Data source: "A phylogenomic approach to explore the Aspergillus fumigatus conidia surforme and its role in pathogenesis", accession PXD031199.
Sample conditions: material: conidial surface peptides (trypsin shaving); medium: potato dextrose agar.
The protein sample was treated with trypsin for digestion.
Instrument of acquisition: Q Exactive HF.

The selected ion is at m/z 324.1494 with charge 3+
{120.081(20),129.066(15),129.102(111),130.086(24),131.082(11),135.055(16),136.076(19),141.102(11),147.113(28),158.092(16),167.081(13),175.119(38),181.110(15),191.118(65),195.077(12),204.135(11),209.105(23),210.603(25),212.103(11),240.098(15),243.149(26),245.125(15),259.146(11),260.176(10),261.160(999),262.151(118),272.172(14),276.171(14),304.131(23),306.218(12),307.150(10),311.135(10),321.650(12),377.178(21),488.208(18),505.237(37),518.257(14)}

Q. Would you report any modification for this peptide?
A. No modification to report.

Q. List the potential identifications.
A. QEAHQDSR
Confidence: confident, 99%
Competing matches: none

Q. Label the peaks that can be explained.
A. [(158.092, "y1-NH3"), (175.119, "y1"), (240.098, "b2-H2O"), (245.125, "y2-NH3"), (262.151, "y2"), (311.135, "b3-H2O"), (321.650, "y5 2+"), (377.178, "y3"), (488.208, "y4-NH3"), (505.237, "y4")]

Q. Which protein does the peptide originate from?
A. Uncharacterized protein (NFIA_011830, A1D251, Neosartorya fischeri), residues 188 to 195.

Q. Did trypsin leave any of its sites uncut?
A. Count: 0.

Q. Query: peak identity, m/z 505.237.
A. At m/z 505.237 the ion is y4, which denotes the last 4 residues (QDSR), charge 1+.